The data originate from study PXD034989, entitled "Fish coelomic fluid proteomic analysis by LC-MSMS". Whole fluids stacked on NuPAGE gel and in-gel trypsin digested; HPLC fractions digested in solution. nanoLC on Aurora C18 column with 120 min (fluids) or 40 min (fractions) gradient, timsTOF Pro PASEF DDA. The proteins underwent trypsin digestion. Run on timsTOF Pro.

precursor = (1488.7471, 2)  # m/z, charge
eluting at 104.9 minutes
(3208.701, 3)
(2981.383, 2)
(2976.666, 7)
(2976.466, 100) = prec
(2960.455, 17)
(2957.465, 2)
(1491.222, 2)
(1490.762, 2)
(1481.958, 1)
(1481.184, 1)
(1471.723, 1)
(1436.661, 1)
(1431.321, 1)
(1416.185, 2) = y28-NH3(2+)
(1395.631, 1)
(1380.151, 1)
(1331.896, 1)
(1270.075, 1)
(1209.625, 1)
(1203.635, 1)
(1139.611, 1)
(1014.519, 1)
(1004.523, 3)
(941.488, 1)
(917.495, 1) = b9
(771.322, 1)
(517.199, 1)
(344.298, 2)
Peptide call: QVAFSASLLTGGQEGSTGPFTSDTTLIYK
Reliability: tentative